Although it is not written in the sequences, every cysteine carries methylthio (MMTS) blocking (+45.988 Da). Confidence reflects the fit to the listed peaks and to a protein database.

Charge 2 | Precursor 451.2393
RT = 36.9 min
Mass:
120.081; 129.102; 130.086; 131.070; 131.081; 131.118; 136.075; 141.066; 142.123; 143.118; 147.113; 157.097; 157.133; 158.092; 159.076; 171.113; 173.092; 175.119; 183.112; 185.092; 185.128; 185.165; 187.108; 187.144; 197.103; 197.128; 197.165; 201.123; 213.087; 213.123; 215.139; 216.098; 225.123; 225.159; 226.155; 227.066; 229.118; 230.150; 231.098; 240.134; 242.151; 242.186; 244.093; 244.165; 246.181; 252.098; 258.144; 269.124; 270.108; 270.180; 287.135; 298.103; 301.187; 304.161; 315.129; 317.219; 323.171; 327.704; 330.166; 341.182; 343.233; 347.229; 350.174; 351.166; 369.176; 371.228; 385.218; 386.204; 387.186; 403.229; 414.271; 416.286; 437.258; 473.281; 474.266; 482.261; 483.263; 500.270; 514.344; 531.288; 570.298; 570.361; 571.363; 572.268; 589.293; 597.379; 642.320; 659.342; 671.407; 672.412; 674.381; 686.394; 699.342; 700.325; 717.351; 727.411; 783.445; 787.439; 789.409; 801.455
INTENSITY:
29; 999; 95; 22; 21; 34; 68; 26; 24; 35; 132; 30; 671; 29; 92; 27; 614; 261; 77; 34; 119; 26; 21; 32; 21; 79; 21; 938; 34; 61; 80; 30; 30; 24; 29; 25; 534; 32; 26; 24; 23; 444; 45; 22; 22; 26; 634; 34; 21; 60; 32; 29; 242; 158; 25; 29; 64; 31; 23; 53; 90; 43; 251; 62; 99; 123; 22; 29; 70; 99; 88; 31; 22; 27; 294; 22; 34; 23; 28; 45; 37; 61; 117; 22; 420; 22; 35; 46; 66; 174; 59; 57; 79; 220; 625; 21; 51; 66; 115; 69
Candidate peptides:
#1 ALQDAVER, probability 99%
Elemental formula: C37H64N12O14
Calculated monoisotopic mass: 900.4665 Da
Precursor error: -2.7 ppm
Share of listed intensity explained: 29%
Bond coverage: 6 of 7
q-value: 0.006
Neutral mass: 900.464 Da
Stretches of unproven order: A1-L2
Annotation: 175.119 (y1 +R), 304.161 (y2 +E), 403.229 (y3 +V), 474.266 (y4 +A), 589.293 (y5 +D), 717.351 (y6 +Q), 185.128 (b2 +AL), 158.092 (y1-NH3), 287.135 (y2-NH3), 385.218 (y3-H2O), 386.204 (y3-NH3), 572.268 (y5-NH3), 699.342 (y6-H2O), 700.325 (y6-NH3), 350.174 (y6-H2O^2), 157.133 (a2), 315.129 (internal QDA)

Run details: Sample: Marchantia polymorpha. Cleavage enzyme: trypsin. MS instrument: Orbitrap Exploris 480 | fragmentation: HCD.